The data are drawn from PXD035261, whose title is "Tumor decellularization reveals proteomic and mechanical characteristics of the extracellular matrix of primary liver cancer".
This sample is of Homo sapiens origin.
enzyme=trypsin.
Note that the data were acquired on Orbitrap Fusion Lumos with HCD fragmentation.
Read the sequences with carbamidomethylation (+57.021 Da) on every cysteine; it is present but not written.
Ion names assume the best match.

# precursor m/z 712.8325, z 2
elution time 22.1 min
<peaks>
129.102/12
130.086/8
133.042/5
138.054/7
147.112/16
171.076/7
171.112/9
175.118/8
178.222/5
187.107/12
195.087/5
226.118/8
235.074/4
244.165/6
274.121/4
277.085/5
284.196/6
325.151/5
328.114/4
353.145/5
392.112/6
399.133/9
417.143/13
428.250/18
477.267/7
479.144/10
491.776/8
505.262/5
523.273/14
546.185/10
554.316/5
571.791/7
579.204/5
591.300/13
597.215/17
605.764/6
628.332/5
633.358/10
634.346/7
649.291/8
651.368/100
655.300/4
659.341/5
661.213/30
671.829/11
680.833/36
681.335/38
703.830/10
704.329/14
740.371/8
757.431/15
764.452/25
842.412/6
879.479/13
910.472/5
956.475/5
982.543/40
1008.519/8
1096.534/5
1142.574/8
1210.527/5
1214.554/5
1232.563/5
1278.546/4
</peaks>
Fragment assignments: y1-H2O at 129.102, y1-NH3 at 130.086, y1 at 147.112, b4-CH4SO at 353.145, int(M[Oxidation]ED) at 392.112, b4-H2O at 399.133, b4 at 417.143, int(SM[Oxidation]ED) at 479.144, int(PGRGH) at 505.262, b5 at 546.185, y5 at 554.316, b6-CH4SO at 597.215, y6-NH3 at 634.346, y6 at 651.368, b6 at 661.213, precursor-CH4SO 2+ at 680.833, precursor-CH4SO 2+ 13C at 681.335, precursor-H2O 2+ at 703.830, precursor-H2O 2+ 13C at 704.329, y7 at 764.452, y8 at 879.479, y9 at 1008.519, b12-CH4SO at 1214.554, b12 at 1278.546
Leading candidate: [Gln->pyro-Glu]-QASM[Oxidation]EDIPGRGHK
Match probability: 0.99
Formula: C58H93N19O21S
Calculated monoisotopic mass: 1423.6514 Da
Matched intensity: 56%
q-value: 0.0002
Protein: Latexin (LXN, Q9BS40)
Location: 39-51
Organism: Homo sapiens
Residues whose order the peaks leave open: Q1-M4, G9-H12